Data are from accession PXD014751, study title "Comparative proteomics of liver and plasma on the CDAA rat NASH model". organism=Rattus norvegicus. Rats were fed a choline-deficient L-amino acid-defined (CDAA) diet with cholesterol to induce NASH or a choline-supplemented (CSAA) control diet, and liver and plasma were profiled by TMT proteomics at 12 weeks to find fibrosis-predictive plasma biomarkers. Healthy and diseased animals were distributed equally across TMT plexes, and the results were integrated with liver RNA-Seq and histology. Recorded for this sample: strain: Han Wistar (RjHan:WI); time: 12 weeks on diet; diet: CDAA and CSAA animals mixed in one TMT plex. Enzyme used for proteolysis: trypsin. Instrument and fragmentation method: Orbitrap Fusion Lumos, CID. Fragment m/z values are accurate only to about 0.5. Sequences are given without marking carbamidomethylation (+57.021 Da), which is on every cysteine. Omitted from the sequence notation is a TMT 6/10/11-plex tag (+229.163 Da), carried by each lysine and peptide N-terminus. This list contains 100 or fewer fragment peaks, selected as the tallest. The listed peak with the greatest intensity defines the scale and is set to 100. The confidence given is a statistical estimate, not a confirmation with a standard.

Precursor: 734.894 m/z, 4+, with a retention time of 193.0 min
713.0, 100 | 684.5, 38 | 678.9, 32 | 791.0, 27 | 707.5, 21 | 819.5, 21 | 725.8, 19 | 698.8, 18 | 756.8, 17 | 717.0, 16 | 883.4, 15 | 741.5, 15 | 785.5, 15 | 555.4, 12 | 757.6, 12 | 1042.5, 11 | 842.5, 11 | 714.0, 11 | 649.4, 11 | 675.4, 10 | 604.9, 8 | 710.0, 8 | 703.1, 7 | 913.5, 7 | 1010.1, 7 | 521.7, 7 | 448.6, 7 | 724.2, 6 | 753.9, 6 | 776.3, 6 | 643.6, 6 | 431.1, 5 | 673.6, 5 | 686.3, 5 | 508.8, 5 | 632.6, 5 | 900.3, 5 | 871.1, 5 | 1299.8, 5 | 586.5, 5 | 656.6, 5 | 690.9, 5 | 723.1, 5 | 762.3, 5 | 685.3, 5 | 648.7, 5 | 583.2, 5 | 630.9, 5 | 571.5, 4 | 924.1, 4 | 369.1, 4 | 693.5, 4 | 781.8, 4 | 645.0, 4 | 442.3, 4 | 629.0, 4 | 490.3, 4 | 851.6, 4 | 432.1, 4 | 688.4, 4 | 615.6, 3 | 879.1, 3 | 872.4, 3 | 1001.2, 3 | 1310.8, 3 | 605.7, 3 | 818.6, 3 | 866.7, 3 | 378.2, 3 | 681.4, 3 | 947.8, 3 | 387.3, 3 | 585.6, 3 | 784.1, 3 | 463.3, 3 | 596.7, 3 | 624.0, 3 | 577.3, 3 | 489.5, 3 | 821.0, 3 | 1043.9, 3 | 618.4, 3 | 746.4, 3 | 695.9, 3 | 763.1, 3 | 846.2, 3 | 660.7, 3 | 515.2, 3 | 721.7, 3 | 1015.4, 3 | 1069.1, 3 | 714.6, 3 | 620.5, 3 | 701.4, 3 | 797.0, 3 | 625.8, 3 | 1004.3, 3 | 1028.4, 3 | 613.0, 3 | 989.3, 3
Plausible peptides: {"LVLWTAEEQGGVGASQYYELHK": "99%"}
PTMs: only the fixed ones | Chemical formula: C129[13C]8H208N30[15N]2O39 | Matched intensity: 48% | Cleavages seen: 12 of 21 | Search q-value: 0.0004 | From protein: Carboxypeptidase Q (Cpq, Q6IRK9) | Residues: 330-351 | Protein's organism: Rattus norvegicus | Precursor neutral mass: 2935.547 Da | Residues the ladder does not order: L1-V2, A14-K22
Ions assigned: y10++ (713.0), y9++ (684.5), b10++ (678.9), y12++ (791.0), b11++ (707.5), y13++ (819.5), b12++ (756.8), y14++ (883.4), b4 (741.5), b13++ (785.5), b3 (555.4), b7 (1042.5), b5 (842.5), y16+++ or y9-H2O++ (675.4), b6 (913.5), b9 (1299.8), y11++ (762.3), b2 (442.3)